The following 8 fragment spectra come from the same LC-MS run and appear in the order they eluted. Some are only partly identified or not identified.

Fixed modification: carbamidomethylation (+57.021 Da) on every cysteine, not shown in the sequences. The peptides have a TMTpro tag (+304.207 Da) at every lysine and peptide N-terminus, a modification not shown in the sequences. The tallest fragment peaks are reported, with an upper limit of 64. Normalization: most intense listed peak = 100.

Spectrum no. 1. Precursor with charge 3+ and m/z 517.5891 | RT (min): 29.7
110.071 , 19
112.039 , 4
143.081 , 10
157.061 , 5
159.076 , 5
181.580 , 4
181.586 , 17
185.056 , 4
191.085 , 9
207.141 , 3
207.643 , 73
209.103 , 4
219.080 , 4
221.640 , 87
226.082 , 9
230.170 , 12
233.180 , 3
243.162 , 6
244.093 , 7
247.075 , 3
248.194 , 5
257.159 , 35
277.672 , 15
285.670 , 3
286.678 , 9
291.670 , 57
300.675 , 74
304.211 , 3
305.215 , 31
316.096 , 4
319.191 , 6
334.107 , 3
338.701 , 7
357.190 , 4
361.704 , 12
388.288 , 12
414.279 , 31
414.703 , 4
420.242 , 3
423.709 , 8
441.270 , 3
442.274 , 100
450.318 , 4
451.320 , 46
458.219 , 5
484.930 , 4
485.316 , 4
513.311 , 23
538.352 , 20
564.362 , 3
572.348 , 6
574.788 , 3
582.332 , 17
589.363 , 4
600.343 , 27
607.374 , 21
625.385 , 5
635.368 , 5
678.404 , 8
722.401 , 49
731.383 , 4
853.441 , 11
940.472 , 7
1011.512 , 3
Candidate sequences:
1) HASMDS[Phospho]SK, 0.99
Elemental formula: C49[13C]14H106N13[15N]4O23PS
Calculated mass: 1549.7457 Da
Precursor mass error: -0.1 ppm
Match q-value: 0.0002
From protein: MATH and LRR domain-containing protein PFE0570w (PFE0570w, Q8I3Z1)
Measured neutral mass: 1549.745 Da
Peak labels: 451.32 [y1], 538.35 [y2], 442.27 [b1], 221.64 [b1(2+)], 513.31 [b2], 257.16 [b2(2+)], 600.34 [b3], 300.68 [b3(2+)], 731.38 [b4], 423.71 [b5(2+)], 607.37 [y3-98], 722.40 [y4-98], 361.70 [y4-98(2+)], 853.44 [y5-98], 940.47 [y6-98], 1011.51 [y7-98], 582.33 [b3-18], 291.67 [b3-18(2+)], 357.19 [b4-18(2+)], 414.70 [b5-18(2+)], 458.22 [b6-98(2+)], 414.28 [a1], 485.32 [a2], 572.35 [a3], 484.93 [prec-98(3+)], 159.08 [int. AS], 191.09 [int. SM-28], 219.08 [int. SM], 247.08 [int. MD], 316.10 [int. SMD-18], 334.11 [int. SMD], 110.07 [imm H], 305.22 [cleaved tag]

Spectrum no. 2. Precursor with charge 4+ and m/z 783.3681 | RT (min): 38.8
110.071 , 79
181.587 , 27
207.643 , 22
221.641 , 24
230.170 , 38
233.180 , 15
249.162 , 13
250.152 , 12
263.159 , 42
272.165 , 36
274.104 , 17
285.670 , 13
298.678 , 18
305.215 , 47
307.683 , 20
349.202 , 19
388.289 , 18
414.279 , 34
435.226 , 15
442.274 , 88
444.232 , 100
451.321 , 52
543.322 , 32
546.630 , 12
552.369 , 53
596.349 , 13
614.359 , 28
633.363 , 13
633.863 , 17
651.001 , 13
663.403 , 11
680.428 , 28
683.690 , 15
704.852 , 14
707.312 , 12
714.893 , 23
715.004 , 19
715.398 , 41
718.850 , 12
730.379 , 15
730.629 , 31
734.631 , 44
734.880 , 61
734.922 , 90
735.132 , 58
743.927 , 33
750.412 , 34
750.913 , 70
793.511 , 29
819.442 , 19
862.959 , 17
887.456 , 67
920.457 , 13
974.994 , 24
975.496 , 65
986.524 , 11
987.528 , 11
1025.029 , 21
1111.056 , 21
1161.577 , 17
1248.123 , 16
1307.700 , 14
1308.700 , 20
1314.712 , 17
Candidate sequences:
1) HTATGDVSS[Phospho]S[Phospho]SHAYSRNDIQTK, 0.20
2) HTATGDVSSS[Phospho]S[Phospho]HAYSRNDIQTK, 0.20
3) HTATGDVSS[Phospho]SS[Phospho]HAYSRNDIQTK, 0.15
4) HTATGDVS[Phospho]SS[Phospho]SHAYSRNDIQTK, 0.15
5) other, 0.30
Measured neutral mass: 3129.443 Da
Peak labels under the best match: 451.32 [y1], 552.37 [y2], 680.43 [y3], 793.51 [y4], 633.36 [y8(2+)], 714.89 [y9(2+)], 750.41 [y10(2+)], 442.27 [b1], 221.64 [b1(2+)], 543.32 [b2], 272.17 [b2(2+)], 614.36 [b3], 307.68 [b3(2+)], 887.46 [b6], 444.23 [b6(2+)], 986.52 [b7], 663.40 [y3-17], 263.16 [b2-18(2+)], 596.35 [b3-18], 298.68 [b3-18(2+)], 349.20 [b4-18(2+)], 435.23 [b6-18(2+)], 414.28 [a1], 274.10 [int. TGD], 110.07 [imm H], 305.22 [cleaved tag], 633.86 [y8(2+)+i], 987.53 [b7+i]

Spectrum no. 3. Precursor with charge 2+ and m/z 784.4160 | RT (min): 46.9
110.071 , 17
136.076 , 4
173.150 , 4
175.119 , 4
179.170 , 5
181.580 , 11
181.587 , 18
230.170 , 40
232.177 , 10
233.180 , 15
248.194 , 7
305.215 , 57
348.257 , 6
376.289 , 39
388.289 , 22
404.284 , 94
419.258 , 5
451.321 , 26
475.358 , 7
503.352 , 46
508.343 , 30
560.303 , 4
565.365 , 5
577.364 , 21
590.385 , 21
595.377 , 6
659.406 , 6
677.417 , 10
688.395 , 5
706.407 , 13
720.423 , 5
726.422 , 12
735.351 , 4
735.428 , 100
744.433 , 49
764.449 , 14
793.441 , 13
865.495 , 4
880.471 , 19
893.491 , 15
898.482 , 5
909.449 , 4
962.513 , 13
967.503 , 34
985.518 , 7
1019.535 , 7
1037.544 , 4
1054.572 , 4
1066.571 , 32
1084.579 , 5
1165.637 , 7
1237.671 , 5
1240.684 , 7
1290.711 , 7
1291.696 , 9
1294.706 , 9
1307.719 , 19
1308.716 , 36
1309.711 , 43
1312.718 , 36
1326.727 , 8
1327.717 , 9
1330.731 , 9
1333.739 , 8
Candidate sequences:
1) VVSSSES[Phospho]GK, 0.99
Elemental formula: C51[13C]14H113N12[15N]4O25P
Calculated mass: 1566.8151 Da
Precursor mass error: +1.5 ppm
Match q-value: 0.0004
From protein: Serine-repeat antigen protein 6 (SERA6, Q9TY96)
Measured neutral mass: 1566.817 Da
Peak labels: 451.32 [y1], 508.34 [y2], 404.28 [b1], 503.35 [b2], 590.39 [b3], 677.42 [b4], 764.45 [b5], 893.49 [b6], 577.36 [y3-98], 706.41 [y4-98], 793.44 [y5-98], 880.47 [y6-98], 967.50 [y7-98], 1066.57 [y8-98], 659.41 [b4-18], 962.51 [b7-98], 1019.54 [b8-98], 376.29 [a1], 475.36 [a2], 865.50 [a6], 735.43 [prec-98(2+)], 305.22 [cleaved tag]

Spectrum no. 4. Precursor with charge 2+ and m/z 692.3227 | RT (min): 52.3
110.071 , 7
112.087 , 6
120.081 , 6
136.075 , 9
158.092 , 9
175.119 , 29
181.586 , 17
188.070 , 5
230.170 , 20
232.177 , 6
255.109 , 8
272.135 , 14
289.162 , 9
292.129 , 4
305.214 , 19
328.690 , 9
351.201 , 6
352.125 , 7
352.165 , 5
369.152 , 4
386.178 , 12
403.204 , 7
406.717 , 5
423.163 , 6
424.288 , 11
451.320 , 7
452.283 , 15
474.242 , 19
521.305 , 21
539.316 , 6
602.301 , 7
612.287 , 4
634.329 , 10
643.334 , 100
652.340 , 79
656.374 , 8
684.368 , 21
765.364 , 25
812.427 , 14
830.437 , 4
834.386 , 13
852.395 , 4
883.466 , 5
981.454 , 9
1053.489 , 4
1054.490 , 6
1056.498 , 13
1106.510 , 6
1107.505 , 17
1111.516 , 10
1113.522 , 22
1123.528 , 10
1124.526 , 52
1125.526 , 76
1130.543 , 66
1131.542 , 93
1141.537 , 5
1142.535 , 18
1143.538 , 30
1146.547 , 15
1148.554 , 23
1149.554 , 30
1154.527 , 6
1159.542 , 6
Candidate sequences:
1) FS[Phospho]YQANNR, 0.99
Elemental formula: C51[13C]7H88N15[15N]2O20P
Calculated mass: 1382.6305 Da
Precursor mass error: +0.3 ppm
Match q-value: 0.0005
From protein: FoP domain-containing protein, putative (PF3D7_0519700, C0H4F1)
Measured neutral mass: 1382.631 Da
Peak labels: 175.12 [y1], 289.16 [y2], 403.20 [y3], 474.24 [y4], 602.30 [y5], 765.36 [y6], 452.28 [b1], 158.09 [y1-17], 272.14 [y2-17], 386.18 [y3-17], 834.39 [y7-98], 521.31 [b2-98], 684.37 [b3-98], 812.43 [b4-98], 883.47 [b5-98], 424.29 [a1], 643.33 [prec-98(2+)], 112.09 [imm R-17], 120.08 [imm F], 136.08 [imm Y], 305.21 [cleaved tag]

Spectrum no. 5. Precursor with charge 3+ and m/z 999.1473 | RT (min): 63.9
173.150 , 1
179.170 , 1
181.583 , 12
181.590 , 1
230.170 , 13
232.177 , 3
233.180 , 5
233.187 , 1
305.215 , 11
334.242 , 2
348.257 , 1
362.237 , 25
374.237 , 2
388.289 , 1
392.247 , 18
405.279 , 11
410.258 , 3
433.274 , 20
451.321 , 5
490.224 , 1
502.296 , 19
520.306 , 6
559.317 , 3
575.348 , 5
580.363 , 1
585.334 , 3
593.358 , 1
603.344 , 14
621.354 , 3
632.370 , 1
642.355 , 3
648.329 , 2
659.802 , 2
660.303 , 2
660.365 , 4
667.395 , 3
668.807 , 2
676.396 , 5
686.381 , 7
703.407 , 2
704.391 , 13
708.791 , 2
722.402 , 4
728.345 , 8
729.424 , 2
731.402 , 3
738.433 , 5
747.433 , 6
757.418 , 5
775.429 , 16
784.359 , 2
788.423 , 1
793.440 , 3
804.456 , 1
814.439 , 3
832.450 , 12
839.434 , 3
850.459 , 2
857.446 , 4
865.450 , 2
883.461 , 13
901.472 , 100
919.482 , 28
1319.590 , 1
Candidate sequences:
1) NNDRSDTNDVLNNSNS[Phospho]LASEK, 0.35
2) NNDRSDTNDVLNNS[Phospho]NSLASEK, 0.35
3) NNDRS[Phospho]DTNDVLNNSNSLASEK, 0.10
4) NNDRSDT[Phospho]NDVLNNSNSLASEK, 0.05
From protein: Rad21/Rec8-like protein N-terminal domain-containing protein (PF3D7_1440100, Q8IL69)
Measured neutral mass: 2994.420 Da
Peak labels under the best match: 451.32 [y1], 580.36 [y2], 667.40 [y3], 738.43 [y4], 648.33 [b3], 668.81 [b9(2+)], 1319.59 [b9-17], 659.80 [b9-18(2+)], 305.22 [cleaved tag], 660.30 [b9-18(2+)+i]

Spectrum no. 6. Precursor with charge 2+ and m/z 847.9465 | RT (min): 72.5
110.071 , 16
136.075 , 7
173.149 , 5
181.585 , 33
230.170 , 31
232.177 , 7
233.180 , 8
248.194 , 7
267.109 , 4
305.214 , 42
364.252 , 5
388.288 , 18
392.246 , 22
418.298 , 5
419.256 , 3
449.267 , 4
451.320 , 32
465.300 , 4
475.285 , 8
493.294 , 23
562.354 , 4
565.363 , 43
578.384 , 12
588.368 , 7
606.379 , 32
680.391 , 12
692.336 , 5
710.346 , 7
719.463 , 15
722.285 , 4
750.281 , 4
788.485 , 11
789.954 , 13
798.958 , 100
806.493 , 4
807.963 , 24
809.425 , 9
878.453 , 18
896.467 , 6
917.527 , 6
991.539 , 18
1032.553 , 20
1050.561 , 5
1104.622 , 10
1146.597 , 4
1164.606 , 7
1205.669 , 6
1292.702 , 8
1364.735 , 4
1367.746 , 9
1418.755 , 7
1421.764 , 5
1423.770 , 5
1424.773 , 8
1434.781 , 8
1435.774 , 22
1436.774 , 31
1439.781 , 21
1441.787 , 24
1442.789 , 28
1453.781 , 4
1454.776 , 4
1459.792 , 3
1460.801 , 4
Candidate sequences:
1) STLLS[Phospho]EDNK, 0.99
Elemental formula: C57[13C]14H122N13[15N]4O27P
Calculated mass: 1693.8785 Da
Precursor mass error: -0.0 ppm
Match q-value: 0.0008
From protein: Ribonuclease, putative (PF3D7_0615400, C6KSZ5)
Measured neutral mass: 1693.878 Da
Peak labels: 451.32 [y1], 565.36 [y2], 680.39 [y3], 809.43 [y4], 392.25 [b1], 493.29 [b2], 606.38 [b3], 719.46 [b4], 878.45 [y5-98], 991.54 [y6-98], 1104.62 [y7-98], 1205.67 [y8-98], 475.29 [b2-18], 588.37 [b3-18], 788.49 [b5-98], 917.53 [b6-98], 1032.55 [b7-98], 1146.60 [b8-98], 364.25 [a1], 465.30 [a2], 578.38 [a3], 798.96 [prec-98(2+)], 305.21 [cleaved tag]

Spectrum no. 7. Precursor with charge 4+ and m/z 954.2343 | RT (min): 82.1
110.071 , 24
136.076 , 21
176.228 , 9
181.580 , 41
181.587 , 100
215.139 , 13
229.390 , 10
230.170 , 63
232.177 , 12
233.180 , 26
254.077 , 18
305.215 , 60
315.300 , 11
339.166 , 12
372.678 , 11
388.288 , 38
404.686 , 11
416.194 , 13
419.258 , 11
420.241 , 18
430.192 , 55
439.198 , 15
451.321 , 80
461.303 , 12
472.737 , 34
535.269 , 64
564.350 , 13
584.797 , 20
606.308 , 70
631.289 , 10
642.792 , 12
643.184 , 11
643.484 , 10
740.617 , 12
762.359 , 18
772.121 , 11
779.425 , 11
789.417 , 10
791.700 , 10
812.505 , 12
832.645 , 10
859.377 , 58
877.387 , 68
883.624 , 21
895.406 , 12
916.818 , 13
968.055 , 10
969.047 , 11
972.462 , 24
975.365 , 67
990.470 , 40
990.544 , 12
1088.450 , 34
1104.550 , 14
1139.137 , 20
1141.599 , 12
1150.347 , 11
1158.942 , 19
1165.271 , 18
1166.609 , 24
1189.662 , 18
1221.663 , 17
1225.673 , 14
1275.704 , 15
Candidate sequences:
1) DDAS[Phospho]SDILTATTSTNDM[Oxidation]KDEDKK, 0.55
2) DDASS[Phospho]DILTATTSTNDM[Oxidation]KDEDKK, 0.30
From protein: protein-serine/threonine phosphatase (PF3D7_1138500, Q8IHY0)
Measured neutral mass: 3812.908 Da
Peak labels under the best match: 451.32 [y1], 883.62 [y2], 564.35 [y4(2+)], 969.05 [y8(2+)], 420.24 [b1], 535.27 [b2], 606.31 [b3], 975.37 [b6], 1088.45 [b7], 762.36 [b5-98], 877.39 [b6-98], 990.47 [b7-98], 305.22 [cleaved tag]

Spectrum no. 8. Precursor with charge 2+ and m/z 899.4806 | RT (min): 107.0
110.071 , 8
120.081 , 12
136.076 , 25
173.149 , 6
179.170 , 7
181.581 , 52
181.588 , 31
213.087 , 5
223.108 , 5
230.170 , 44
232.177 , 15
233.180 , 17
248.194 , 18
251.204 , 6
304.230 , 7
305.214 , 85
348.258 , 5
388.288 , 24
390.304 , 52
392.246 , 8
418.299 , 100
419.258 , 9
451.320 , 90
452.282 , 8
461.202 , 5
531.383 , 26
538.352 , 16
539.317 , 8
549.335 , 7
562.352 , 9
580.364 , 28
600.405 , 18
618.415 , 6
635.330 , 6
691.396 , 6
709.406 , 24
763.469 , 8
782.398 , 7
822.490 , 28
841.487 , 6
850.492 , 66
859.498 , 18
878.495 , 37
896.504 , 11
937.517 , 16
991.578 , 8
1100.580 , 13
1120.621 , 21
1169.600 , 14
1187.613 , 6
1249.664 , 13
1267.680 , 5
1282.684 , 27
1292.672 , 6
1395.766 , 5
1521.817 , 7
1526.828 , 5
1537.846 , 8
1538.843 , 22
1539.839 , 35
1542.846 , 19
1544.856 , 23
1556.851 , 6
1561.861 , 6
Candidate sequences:
1) IIS[Phospho]YDLEEK, 0.99
Elemental formula: C66[13C]14H131N12[15N]4O27P
Calculated mass: 1796.9458 Da
Precursor mass error: +0.5 ppm
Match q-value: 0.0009
From protein: Serine/threonine-protein phosphatase (PF3D7_1018200, C6S3C9)
Measured neutral mass: 1796.947 Da
Peak labels: 451.32 [y1], 580.36 [y2], 709.41 [y3], 822.49 [y4], 937.52 [y5], 1100.58 [y6], 418.30 [b1], 531.38 [b2], 562.35 [y2-18], 691.40 [y3-18], 1169.60 [y7-98], 1282.68 [y8-98], 600.41 [b3-98], 763.47 [b4-98], 878.50 [b5-98], 991.58 [b6-98], 1120.62 [b7-98], 1249.66 [b8-98], 390.30 [a1], 850.49 [prec-98(2+)], 136.08 [imm Y], 305.21 [cleaved tag]

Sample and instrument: The sample comes from Plasmodium falciparum 3D7. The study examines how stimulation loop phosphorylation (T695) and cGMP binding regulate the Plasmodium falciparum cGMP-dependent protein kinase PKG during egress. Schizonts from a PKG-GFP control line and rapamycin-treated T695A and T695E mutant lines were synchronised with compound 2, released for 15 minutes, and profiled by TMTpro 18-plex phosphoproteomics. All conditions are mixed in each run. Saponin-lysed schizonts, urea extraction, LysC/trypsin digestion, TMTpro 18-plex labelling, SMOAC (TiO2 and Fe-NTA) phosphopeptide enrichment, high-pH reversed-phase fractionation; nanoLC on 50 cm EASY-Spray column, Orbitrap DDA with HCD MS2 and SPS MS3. Sample conditions: strain: 3D7; material: schizonts; treatment: compound 2 for 2 h then washout for 15 min; extract: phosphopeptides (SMOAC TiO2 and Fe-NTA), high pH reversed-phase fraction; tmt mix: PKG-GFP control, pkg T695A and pkg T695E lines (rapamycin treated), 3 biological x 2 technical replicates; fraction: 4. Proteolysis was carried out with trypsin. Fragment spectra were generated by HCD and measured on Orbitrap Eclipse.